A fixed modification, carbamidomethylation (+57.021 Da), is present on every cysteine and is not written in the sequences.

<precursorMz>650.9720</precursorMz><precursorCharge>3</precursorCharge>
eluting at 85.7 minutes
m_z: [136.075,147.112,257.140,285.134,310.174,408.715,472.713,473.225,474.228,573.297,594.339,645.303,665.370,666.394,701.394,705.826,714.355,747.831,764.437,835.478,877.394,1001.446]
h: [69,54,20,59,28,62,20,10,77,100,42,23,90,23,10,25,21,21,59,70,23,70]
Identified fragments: 573.297 -> b5; 474.228 -> b4; 136.075 -> immonium Y; 408.715 -> b7++; 285.134 -> y4-NH3++; 147.112 -> y1; 310.174 -> y2; 877.394 -> y6; 645.303 -> prec-NH3+++; 747.831 -> b12++; 714.355 -> y5; 701.394 -> b6
Plausible peptides:
  SRTEVKDEEYQEFYK (confidence 99%)
Calculated mass: 1949.9007 Da
Matched intensity: 56%
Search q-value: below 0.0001
Source protein: Chaperone protein HtpG (htpG, Q88FB9)
Observed mass: 1949.894 Da
Order not fixed by the main ion series: S1-E4, Q11-E12

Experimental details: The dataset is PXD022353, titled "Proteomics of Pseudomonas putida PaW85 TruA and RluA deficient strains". Source species: Pseudomonas putida KT2440. The sample: strain: PaW85 (KT2440 isogenic); material: whole cells; genotype: rluA deletion; medium: M9 glucose + casamino acids; time: mid-log phase. Proteins were proteolysed with trypsin. Data were collected on LTQ Orbitrap XL.